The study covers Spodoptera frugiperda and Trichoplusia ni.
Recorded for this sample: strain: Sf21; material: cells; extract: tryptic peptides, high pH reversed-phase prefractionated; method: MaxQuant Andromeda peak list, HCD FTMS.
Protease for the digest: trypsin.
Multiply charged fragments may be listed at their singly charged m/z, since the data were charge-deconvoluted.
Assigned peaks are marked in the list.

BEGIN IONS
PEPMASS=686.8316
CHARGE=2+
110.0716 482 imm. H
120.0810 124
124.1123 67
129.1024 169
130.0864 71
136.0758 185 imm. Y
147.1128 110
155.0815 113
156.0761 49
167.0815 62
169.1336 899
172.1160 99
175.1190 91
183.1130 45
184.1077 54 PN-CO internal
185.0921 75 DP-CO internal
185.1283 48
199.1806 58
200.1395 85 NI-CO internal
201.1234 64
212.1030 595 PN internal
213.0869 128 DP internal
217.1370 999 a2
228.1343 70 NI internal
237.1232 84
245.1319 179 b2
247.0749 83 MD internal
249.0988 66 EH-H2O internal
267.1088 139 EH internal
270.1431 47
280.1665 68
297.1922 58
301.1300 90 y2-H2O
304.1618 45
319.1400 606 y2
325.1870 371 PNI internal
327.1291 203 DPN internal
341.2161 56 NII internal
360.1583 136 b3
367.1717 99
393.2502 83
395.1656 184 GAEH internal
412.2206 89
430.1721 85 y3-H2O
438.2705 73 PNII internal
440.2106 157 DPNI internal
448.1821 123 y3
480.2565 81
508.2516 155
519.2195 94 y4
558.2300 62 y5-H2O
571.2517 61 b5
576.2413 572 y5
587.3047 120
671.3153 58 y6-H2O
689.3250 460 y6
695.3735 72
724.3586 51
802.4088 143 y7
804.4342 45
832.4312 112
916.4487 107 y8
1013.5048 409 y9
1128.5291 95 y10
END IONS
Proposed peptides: {"IMDPNIIGAEHY": "very high"}
Chemical formula: C61H93N15O19S
Calculated monoisotopic mass: 1371.6493 Da
Mass error: -0.5 ppm
Termini: one end was not made by the enzyme
Order taken from the database: I1-M2, H11-Y12